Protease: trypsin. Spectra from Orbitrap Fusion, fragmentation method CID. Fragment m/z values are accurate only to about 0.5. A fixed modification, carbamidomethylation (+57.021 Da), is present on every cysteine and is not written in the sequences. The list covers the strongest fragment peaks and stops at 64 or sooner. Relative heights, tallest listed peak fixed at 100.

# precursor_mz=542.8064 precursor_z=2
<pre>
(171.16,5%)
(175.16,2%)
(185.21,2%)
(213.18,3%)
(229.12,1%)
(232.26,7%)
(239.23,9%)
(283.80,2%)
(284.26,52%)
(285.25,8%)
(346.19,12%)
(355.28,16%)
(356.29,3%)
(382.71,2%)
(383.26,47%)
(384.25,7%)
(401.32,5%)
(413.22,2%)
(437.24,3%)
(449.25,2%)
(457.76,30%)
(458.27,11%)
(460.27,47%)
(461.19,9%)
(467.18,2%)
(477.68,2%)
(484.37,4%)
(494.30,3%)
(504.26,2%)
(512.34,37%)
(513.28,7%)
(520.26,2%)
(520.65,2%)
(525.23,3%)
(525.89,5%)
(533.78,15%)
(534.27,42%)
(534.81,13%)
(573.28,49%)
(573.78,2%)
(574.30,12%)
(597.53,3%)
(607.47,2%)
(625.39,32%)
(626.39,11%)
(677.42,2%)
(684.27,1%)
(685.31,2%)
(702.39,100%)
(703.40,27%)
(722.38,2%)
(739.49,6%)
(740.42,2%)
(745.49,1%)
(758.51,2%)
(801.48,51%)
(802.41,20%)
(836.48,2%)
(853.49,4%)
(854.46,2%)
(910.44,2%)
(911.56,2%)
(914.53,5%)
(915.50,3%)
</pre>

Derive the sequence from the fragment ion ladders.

The 2+ precursor at m/z 542.8064 corresponds to a neutral mass of 1083.598 Da.

Take water plus a proton (19.018) as the start and read the y series from the C-terminus:
y1 175.16: +156.14 = R
y2 232.26: +57.10 = G
y3 346.19: +113.93 = N
y4 460.27: +114.08 = N
y5 573.28: +113.01 = L/I
y6 702.39: +129.11 = E
y7 801.48: +99.09 = V
y8 914.53: +113.05 = L/I
From the last y ion to the intact peptide (MH+): 170.08 = a gap that may be A + V, or G + L/I (this step gives no order)

The b ladder begins at 1.007 (a proton) and is read from the N-terminus:
b2 171.16: +170.15 = a gap that may be A + V, or G + L/I (this step gives no order)
b3 284.26: +113.10 = L/I
b4 383.26: +99.00 = V
b5 512.34: +129.08 = E
b6 625.39: +113.05 = L/I
b7 739.49: +114.10 = N
b8 853.49: +114.00 = N
MH+ less water exceeds the last b ion by 213.10, corresponding to a gap that may be G + R, or N + V (this step gives no order)

Partial sequence: <170.15>LVELNNGR. Each L may be isoleucine.

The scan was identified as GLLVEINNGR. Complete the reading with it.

- GL: calculated 170.106, observed 170.15
Whole peptide: calculated 1083.604 Da, measured 1083.598.

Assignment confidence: 99%
Assignments: 175.16 (y1) | 232.26 (y2) | 346.19 (y3) | 460.27 (y4) | 573.28 (y5) | 702.39 (y6) | 801.48 (y7) | 401.32 (y7²⁺) | 914.53 (y8) | 457.76 (y8²⁺) | 171.16 (b2) | 284.26 (b3) | 383.26 (b4) | 512.34 (b5) | 625.39 (b6) | 739.49 (b7) | 853.49 (b8) | 685.31 (y6-NH3) | 494.30 (b5-H2O) | 722.38 (b7-NH3) | 836.48 (b8-NH3) | 355.28 (a4) | 484.37 (a5) | 597.53 (a6) | 534.27 (prec-H2O²⁺) | 384.25 (b4+i) | 461.19 (y4+i) | 513.28 (b5+i) | 626.39 (b6+i) | 703.40 (y6+i) | 740.42 (b7+i) | 802.41 (y7+i) | 854.46 (b8+i) | 915.50 (y8+i)